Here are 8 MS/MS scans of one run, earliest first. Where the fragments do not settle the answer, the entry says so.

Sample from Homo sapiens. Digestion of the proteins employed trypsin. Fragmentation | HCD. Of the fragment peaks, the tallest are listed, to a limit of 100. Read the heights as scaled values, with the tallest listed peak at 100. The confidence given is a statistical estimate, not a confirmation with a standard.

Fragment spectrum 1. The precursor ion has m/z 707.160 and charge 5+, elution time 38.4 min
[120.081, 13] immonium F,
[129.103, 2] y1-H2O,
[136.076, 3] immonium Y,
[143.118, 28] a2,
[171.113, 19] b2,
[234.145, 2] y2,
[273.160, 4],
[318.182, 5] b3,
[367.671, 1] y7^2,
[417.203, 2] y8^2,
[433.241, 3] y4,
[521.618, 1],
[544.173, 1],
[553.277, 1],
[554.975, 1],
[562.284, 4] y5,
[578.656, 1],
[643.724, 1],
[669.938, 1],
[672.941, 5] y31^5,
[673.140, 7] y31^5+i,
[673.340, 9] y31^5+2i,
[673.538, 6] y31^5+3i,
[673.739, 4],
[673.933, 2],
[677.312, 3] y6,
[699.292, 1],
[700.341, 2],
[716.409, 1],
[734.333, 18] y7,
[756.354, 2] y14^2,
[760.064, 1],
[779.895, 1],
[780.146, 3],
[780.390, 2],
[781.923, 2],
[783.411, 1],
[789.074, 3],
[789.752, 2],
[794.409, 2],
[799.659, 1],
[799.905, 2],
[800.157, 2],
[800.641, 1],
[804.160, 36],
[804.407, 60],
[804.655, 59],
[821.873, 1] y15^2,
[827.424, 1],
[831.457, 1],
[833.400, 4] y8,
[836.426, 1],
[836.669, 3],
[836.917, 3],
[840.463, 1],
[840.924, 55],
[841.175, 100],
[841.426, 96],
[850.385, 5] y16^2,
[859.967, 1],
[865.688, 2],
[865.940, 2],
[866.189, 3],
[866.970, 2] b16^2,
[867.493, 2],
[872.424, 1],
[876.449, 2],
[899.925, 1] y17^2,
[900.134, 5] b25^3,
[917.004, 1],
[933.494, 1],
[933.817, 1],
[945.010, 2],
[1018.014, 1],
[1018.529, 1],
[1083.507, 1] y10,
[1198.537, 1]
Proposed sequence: AVFPSIVGRPRHQGVMVGMGQKDSYVGDEAQSK as its M+1 isotope (moderate); else AVFPSIVGRPRHQ(+0.98)GVMVGMGQKDSYVGDEAQSK (very weak)
The extra dalton could be deamidation or an isotope peak.

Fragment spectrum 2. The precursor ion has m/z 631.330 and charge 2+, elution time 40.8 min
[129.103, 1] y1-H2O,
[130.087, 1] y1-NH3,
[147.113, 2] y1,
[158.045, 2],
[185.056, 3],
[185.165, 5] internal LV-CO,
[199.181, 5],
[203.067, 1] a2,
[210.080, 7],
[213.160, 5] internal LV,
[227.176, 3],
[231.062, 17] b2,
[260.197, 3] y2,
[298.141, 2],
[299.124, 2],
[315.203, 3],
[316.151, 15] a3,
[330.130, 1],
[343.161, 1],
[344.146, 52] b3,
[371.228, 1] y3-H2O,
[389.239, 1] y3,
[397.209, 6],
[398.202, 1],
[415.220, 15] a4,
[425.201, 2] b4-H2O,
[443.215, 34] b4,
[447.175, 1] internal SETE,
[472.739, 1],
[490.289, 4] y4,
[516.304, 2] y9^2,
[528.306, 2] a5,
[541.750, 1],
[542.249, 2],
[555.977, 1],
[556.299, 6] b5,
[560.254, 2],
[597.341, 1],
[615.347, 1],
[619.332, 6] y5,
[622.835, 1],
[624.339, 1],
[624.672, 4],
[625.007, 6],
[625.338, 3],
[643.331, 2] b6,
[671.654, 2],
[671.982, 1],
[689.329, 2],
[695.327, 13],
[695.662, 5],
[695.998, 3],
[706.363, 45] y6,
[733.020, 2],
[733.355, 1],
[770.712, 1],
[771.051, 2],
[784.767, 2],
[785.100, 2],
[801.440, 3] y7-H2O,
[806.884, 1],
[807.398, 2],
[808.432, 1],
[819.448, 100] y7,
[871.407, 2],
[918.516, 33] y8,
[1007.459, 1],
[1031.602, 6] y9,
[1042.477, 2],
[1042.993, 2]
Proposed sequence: N(+0.98)DLVISETELK (very strong)
PTMs: deamidation on N1 | Explained intensity: 77% | Species: Homo sapiens

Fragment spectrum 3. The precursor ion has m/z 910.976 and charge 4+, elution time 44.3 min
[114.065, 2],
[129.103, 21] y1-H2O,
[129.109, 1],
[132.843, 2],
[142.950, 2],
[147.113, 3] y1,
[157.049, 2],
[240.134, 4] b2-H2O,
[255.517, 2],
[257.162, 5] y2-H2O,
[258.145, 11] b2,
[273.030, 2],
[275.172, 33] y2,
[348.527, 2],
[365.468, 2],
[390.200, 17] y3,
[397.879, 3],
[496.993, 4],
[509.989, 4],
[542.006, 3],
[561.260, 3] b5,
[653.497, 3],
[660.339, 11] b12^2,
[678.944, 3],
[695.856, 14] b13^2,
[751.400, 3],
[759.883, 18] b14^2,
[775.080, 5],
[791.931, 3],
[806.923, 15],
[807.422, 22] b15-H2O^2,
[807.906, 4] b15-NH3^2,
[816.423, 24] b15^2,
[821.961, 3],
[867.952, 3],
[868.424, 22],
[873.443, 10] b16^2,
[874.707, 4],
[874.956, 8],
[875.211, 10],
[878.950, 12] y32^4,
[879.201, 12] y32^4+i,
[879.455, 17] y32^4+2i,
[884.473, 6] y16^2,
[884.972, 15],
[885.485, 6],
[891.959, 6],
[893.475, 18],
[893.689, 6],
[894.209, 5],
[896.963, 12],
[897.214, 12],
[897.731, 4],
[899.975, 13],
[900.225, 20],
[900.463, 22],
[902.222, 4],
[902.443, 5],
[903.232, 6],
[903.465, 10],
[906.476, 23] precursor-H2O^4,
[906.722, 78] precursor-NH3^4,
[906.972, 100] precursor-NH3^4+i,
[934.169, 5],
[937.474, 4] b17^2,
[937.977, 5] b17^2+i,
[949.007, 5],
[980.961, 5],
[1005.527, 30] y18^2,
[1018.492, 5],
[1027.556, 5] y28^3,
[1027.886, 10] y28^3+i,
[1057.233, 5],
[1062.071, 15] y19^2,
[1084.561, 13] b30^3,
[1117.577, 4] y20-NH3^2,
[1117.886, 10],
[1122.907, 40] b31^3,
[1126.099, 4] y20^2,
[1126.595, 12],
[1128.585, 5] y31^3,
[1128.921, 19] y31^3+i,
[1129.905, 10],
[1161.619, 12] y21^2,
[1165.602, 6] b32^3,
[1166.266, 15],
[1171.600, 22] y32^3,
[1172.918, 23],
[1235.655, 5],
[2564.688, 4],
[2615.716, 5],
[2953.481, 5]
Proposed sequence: KEESSPSRSALFAQLNQGEAITKGLRHVTDDQK (strong)
PTMs: none | Explained intensity: 62% | Species: Homo sapiens

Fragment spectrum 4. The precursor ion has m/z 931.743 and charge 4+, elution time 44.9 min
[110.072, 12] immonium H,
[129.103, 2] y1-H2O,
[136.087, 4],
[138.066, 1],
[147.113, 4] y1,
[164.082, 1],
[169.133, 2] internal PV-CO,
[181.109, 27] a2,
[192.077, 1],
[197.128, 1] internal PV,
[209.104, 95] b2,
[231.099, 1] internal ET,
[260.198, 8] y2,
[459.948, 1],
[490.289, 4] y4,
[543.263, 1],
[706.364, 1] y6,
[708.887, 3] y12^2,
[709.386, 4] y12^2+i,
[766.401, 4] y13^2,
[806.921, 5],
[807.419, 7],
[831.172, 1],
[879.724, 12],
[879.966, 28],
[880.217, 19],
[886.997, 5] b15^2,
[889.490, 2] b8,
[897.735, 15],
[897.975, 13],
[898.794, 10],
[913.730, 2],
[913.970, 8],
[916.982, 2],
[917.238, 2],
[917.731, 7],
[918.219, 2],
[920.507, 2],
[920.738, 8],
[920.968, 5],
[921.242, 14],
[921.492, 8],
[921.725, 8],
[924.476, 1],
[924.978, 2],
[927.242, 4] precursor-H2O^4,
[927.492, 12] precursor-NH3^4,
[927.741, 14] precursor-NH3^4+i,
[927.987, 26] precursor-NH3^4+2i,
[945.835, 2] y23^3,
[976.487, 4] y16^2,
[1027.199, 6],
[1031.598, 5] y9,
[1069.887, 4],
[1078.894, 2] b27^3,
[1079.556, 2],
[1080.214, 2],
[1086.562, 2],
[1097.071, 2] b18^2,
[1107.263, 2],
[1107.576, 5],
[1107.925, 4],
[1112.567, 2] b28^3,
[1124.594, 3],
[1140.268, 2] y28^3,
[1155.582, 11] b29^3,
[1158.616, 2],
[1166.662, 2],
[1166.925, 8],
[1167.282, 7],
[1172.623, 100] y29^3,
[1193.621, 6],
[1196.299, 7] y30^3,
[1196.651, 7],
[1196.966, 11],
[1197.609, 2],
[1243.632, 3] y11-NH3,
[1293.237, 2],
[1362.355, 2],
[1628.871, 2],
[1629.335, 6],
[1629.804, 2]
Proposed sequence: HAPVLELEGKKWRVEYQEDRNDLVISETELK (strong)
PTMs: none | Explained intensity: 57% | Species: Homo sapiens

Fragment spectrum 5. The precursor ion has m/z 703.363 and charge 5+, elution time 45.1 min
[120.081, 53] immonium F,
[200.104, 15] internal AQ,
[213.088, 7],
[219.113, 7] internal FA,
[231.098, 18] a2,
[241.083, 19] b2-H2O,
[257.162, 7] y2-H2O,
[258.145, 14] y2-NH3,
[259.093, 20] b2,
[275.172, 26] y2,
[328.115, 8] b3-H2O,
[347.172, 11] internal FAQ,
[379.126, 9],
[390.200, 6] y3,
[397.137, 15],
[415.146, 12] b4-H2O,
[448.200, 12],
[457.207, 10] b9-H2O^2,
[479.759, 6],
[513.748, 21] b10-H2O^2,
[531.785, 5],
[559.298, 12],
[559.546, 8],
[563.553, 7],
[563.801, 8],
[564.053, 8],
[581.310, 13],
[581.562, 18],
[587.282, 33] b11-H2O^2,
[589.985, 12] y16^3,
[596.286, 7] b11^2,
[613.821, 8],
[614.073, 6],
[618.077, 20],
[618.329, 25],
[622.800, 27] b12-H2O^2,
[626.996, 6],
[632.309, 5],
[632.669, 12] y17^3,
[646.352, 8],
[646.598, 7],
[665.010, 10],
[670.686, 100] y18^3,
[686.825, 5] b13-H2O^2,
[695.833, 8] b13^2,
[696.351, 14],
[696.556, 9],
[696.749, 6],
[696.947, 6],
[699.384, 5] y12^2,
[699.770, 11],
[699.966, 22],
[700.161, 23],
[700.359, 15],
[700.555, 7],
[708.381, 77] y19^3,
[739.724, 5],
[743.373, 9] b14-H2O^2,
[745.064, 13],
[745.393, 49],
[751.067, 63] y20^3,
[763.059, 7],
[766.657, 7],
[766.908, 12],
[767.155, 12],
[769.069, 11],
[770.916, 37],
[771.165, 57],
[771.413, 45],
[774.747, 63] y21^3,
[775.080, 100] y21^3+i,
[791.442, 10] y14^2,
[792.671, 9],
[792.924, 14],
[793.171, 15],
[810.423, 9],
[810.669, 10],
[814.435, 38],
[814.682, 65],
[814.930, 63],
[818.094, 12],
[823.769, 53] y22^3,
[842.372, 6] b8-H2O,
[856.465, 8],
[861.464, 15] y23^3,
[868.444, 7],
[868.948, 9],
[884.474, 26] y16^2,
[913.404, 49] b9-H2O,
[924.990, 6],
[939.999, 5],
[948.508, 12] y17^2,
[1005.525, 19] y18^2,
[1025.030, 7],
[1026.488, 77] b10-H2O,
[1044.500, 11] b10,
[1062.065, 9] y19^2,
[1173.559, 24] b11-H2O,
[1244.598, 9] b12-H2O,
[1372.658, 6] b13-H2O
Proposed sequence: EESSPSRSALFAQLNQGEAITKGLRHVTDDQK (strong)
PTMs: none | Explained intensity: 56% | Species: Homo sapiens

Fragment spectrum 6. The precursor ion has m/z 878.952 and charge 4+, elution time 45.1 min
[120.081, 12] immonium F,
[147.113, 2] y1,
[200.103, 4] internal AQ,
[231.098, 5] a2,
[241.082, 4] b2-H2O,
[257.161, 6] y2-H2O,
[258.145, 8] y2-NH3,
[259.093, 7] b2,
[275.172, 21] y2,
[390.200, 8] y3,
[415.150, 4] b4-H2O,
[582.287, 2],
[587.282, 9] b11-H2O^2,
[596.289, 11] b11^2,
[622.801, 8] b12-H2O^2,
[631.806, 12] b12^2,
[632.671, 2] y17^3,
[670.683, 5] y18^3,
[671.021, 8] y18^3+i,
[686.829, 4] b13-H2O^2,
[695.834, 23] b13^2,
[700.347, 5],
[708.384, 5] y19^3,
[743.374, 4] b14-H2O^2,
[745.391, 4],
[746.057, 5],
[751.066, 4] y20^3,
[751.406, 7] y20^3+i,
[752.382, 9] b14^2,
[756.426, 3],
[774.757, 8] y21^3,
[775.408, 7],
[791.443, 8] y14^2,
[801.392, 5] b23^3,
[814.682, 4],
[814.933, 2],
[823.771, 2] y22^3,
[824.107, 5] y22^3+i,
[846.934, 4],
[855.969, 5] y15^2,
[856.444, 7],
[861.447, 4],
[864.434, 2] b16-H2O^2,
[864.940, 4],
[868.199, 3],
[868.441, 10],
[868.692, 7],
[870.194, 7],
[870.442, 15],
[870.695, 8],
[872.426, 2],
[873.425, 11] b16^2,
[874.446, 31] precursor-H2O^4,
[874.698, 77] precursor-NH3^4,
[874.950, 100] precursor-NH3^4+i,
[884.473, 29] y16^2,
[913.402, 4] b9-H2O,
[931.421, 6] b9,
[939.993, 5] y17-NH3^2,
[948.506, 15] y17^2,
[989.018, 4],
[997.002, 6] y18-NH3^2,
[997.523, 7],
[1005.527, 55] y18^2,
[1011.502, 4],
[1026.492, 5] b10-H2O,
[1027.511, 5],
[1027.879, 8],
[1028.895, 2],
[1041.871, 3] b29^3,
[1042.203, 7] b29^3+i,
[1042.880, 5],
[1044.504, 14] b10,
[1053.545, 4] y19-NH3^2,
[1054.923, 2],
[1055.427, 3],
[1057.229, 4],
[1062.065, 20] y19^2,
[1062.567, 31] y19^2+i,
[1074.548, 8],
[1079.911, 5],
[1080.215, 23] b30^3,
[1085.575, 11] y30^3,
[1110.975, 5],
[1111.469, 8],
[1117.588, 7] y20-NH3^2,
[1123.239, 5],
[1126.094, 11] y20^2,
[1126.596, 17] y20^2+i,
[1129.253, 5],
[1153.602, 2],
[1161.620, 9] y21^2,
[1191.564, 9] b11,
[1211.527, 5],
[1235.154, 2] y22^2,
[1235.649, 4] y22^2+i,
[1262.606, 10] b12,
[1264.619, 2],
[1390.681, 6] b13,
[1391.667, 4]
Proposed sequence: EESSPSRSALFAQLNQGEAITKGLRHVTDDQK (strong)
PTMs: none | Explained intensity: 80% | Species: Homo sapiens

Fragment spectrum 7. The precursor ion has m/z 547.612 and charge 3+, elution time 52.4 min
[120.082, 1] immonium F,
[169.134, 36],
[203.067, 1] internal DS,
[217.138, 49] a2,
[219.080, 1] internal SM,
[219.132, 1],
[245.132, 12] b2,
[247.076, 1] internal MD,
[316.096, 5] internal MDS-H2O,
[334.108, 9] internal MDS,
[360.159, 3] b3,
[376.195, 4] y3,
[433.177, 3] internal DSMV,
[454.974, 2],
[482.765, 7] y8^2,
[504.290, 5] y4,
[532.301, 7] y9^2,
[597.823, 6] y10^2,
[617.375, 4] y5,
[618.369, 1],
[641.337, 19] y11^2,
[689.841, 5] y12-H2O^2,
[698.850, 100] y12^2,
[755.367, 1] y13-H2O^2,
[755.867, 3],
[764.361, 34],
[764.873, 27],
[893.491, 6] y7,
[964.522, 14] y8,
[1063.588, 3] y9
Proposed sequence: LMDSMVAEFLKNSR (very strong)
PTMs: none | Explained intensity: 72% | Species: Homo sapiens

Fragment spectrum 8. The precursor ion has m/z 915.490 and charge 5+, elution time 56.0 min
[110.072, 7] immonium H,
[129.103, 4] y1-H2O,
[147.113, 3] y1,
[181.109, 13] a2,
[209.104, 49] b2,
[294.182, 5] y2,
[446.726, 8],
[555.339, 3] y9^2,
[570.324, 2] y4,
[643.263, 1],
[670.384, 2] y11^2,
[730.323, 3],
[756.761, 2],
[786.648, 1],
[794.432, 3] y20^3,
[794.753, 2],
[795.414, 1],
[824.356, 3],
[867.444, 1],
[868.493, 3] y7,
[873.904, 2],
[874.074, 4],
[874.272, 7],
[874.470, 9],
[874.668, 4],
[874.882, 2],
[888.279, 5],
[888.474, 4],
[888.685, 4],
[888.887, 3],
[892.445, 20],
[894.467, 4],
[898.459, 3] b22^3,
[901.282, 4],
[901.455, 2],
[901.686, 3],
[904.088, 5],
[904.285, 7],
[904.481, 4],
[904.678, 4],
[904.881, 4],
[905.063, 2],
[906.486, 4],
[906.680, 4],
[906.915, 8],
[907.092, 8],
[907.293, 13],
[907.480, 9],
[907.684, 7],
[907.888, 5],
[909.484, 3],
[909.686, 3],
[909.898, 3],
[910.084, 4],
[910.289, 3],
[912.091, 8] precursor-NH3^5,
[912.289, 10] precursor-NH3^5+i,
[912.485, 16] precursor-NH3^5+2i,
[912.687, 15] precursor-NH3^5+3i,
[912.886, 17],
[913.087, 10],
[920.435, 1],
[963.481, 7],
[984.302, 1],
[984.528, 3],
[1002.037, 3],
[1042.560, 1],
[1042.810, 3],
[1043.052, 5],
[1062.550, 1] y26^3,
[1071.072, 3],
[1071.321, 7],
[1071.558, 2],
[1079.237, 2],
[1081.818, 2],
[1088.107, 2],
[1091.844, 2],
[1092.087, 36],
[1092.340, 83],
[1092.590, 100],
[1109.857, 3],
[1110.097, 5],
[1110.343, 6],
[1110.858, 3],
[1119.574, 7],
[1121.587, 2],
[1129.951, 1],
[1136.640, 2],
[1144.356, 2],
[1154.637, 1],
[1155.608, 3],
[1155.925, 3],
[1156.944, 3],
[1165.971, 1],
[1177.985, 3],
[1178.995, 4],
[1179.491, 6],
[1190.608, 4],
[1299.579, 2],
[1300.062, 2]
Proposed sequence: HAPVLELEGKKWRVEYQEDRNDLVISETELKQVAYIFK (strong)
PTMs: none | Explained intensity: 21% | Species: Homo sapiens